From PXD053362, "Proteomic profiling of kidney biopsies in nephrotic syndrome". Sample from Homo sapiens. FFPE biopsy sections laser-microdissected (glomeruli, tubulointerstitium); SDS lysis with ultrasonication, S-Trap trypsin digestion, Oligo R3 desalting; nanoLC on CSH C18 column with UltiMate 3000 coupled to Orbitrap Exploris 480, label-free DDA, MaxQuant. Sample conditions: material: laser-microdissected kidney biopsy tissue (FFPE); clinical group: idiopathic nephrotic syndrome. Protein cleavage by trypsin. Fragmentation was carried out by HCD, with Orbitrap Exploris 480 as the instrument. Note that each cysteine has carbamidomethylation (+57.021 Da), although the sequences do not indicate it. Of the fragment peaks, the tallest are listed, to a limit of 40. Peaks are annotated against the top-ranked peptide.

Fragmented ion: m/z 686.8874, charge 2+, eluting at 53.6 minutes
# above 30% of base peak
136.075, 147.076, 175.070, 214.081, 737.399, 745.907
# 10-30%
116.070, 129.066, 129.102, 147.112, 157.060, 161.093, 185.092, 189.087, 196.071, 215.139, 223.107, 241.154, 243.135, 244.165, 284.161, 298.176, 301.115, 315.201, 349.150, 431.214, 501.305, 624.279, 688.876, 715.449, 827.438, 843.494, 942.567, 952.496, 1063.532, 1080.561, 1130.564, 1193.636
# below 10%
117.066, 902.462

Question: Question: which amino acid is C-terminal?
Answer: That is lysine (K).

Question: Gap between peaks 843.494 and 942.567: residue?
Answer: The two peaks differ by 99.073; this matches valine (V), residue mass 99.068.

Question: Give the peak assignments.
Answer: 147.112 y(1), 244.165 y(2), 315.201 y(3), 501.305 y(5), 715.449 y(7), 843.494 y(8), 942.567 y(9), 189.087 b(2), 431.214 b(4), 129.102 y(1)-18, 298.176 y(3)-17, 284.161 b(3)-18, 161.093 a(2)

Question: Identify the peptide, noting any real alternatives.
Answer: STLEVQTLSVAPK [99%]

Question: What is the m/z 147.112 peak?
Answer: Peak m/z 147.112 -> y(1): the last residue (K), charge 1+.